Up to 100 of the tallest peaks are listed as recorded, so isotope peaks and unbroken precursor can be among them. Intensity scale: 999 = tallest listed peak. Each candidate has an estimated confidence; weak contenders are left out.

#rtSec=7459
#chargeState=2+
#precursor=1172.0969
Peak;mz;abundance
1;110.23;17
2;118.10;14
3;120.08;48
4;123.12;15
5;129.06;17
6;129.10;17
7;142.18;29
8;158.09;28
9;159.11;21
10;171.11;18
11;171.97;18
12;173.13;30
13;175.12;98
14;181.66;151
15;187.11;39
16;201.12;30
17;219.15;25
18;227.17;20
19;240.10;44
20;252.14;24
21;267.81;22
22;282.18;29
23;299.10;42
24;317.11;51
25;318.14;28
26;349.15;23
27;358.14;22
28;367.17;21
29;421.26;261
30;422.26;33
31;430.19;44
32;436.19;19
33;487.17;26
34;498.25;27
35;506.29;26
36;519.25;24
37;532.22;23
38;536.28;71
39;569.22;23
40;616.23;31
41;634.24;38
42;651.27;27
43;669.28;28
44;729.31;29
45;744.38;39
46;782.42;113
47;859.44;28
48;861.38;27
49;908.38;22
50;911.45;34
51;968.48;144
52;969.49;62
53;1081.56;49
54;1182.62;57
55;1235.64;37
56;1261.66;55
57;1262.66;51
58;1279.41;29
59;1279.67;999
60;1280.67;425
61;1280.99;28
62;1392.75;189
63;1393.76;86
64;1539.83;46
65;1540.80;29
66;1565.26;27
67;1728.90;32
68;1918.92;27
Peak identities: imm(F) = 120.08 | y1-NH3 = 158.09 | a2 = 159.11 | internal IG = 171.11 | internal SI-CO = 173.13 | y1 = 175.12 | b2 = 187.11 | internal SI = 201.12 | b3-H2O = 282.18 | internal GGSD = 317.11 | y3 = 421.26 | y3 M+1 = 422.26 | internal PTLGE = 498.25 | y4-NH3 = 519.25 | y4 = 536.28 | y6 = 782.42 | y7 = 911.45 | y8 = 968.48 | y8 M+1 = 969.49 | y9 = 1081.56 | y10 = 1182.62 | y11-H2O = 1261.66 | y11-H2O M+1 = 1262.66 | y11 = 1279.67 | y11 M+1 = 1280.67 | y12 = 1392.75 | y12 M+1 = 1393.76 | y13 = 1539.83
Match: VSIGGSDSTFLPTLGEFVDFVR
Confidence: confident
Alternatives: none
Mods: none
Calculated monoisotopic mass: 2342.1794 Da
Cleavages seen: 12 of 21
From protein: Probable acyl-CoA dehydrogenase FadE6 (fadE6, P95228)
Neutral mass: 2342.179 Da
Residues whose order the peaks leave open: V1-S2, I3-T9, F17-V18, F20-V21

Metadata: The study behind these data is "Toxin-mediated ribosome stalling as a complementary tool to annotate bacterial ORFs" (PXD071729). Derived from Mycobacterium tuberculosis H37Rv. Proteolysis: trypsin. Acquisition instrument: Orbitrap Eclipse.